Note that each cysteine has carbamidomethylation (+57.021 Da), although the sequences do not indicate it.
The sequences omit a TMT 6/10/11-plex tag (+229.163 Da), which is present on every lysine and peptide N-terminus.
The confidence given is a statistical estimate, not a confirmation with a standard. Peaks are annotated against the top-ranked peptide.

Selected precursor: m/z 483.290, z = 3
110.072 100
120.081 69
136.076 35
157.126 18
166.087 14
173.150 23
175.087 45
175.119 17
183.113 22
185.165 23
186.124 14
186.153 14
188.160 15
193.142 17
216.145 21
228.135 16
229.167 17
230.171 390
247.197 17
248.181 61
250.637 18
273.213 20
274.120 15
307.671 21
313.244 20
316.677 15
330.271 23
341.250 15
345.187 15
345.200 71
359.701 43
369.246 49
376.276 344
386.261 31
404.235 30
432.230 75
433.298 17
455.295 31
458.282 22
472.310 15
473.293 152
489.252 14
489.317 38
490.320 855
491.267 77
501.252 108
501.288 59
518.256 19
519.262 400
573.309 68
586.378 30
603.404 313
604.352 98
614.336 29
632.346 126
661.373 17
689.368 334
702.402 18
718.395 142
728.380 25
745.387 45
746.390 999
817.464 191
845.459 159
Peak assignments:
mz,ion
376.276,y1+
490.320,y2+
603.404,y3+
345.200,b1+
432.230,b2+
519.262,b3+
632.346,b4+
689.368,b5+
746.390,b6+
845.459,b7+
472.310,y2-H2O+
473.293,y2-NH3+
586.378,y3-NH3+
501.252,b3-H2O+
614.336,b4-H2O+
728.380,b6-H2O+
404.235,a2+
491.267,a3+
604.352,a4+
661.373,a5+
718.395,a6+
817.464,a7+
228.135,internal IN
230.171,tag ion
Candidate: N(deam)SSLGGVINK (prob. 99%)
PTMs: deamidation on N1
Share of listed intensity explained: 81%
Bonds covered: 9 of 9
Observed mass: 1446.848 Da
Order taken from the database: none

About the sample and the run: The material is from Mus musculus. Experimental condition: strain: C57BL/6J; material: pancreatic islets.